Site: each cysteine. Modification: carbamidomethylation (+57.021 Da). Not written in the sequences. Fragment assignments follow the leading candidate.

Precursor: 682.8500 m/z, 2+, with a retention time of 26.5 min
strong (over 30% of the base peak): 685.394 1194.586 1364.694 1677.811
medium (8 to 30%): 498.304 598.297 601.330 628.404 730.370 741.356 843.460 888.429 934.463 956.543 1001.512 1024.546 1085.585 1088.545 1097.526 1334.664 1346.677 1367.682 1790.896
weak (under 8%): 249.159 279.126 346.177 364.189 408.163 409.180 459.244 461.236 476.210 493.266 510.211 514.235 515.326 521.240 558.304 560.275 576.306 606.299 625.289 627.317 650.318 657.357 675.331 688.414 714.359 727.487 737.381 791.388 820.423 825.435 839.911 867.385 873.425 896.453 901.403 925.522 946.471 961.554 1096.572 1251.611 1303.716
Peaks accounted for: {"y(4)": 514.235, "y(5) +L": 627.317, "y(6) +N": 741.356, "y(7) +F": 888.429, "y(8) +L": 1001.512, "y(9) +S": 1088.545, "y(10) +Y": 1251.611, "b(3) +IYS": 364.189, "y(9)-CH4SO": 1024.546, "b(3)-H2O": 346.177, "a(2)": 249.159, "prec": 1364.694}
Suggested sequence: IYSLFNLYM(+15.99)GK (90%)
PTMs: oxidation on M9
Calculated monoisotopic mass: 1363.6846 Da
Share of listed intensity explained: 30%
Protein match: Ras GTPase-activating protein 3 (Rasa3, Q60790)
Residues: 733-743
Protein's organism: Mus musculus
Neutral mass: 1363.685 Da
Further peaks fit a co-eluting peptide: FMELLEPLSER (2+, m/z 682.35): b(4) 521.240, y(5) 601.330, y(6) 730.370, y(7) 843.460, y(8) 956.543, y(9) 1085.585

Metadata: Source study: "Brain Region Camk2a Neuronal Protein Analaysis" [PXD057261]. Sample: Mus musculus. Sample conditions: extract: BONCAT-labelled protein enrichment (DBCO beads). The sample was digested using trypsin. MS instrument: timsTOF Pro.